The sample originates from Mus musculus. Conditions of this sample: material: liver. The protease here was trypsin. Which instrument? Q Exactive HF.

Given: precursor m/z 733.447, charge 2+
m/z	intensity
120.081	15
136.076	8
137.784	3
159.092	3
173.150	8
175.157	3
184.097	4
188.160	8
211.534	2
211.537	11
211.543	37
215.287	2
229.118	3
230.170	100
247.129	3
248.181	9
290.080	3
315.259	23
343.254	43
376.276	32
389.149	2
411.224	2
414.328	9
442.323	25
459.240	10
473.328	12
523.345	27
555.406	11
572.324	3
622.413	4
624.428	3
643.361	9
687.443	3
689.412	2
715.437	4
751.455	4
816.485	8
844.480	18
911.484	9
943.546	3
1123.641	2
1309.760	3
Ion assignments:
376.276 y1 +K(tmt)
523.345 y2 +F
622.413 y3 +V
751.455 y4 +E
911.484 y5 +C(cam)
1123.641 y7 +VL
343.254 b1 +(tmt)-L
442.323 b2 +V
555.406 b3 +L
715.437 b4 +C(cam)
844.480 b5 +E
943.546 b6 +V
315.259 a1
414.328 a2
687.443 a4
816.485 a5
229.118 internal EV
290.080 internal C(cam)E
389.149 internal C(cam)EV
120.081 imm(F)
230.170 cleaved tag
Matches:
1. (tmt)-LVLC(cam)EVFK(tmt)	0.99
Chemical formula: C63[13C]8H118N12[15N]2O16S | Calculated monoisotopic mass: 1464.8780 Da | Observed mass: 1464.879 Da | Order not fixed by the main ion series: none